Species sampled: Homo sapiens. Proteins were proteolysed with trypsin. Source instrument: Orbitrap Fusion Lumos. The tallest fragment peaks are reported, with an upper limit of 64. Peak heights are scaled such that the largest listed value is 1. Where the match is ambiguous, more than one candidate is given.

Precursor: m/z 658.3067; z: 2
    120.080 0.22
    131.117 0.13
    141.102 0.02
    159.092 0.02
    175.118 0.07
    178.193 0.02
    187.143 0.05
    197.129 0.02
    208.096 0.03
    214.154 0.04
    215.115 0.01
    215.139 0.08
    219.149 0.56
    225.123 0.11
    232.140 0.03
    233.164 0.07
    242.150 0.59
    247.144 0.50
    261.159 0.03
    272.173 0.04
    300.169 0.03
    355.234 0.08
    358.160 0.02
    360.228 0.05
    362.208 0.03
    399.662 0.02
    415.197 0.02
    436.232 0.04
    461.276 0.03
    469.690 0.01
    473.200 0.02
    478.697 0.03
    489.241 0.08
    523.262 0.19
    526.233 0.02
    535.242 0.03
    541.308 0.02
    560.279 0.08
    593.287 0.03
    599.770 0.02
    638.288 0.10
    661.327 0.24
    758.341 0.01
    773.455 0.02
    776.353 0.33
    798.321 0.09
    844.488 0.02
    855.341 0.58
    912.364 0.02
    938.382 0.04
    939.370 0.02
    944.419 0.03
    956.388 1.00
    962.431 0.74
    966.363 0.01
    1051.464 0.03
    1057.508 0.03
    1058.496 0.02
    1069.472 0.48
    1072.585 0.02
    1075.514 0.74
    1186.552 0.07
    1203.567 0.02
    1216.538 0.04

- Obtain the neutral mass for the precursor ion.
  It comes to 1314.599 Da, via (m/z − 1.00728) × 2.

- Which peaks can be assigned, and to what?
  y1 (175.118); y2 (232.140); y4 (436.232); y5 (523.262); y6 (638.288); y7 (798.321); y7 2+ (399.662); y8 (855.341); y9 (956.388); y9 2+ (478.697); y10 (1069.472); y10 2+ (535.242); y11 (1216.538); b2 (247.144); b3 (360.228); b4 (461.276); y2-NH3 (215.115); y9-H2O (938.382); y9-NH3 (939.370); y9-H2O 2+ (469.690); y10-H2O (1051.464); y10-H2O 2+ (526.233); y11-H2O 2+ (599.770); a2 (219.149); int. IT-CO (187.143); int. IT-H2O (197.129); int. IT (215.139); int. FI-CO (233.164); int. FI (261.159); int. FIT (362.208); immonium F (120.080)

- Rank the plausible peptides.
  #1 VFITGC(+57.02)DSGFGR [almost certain]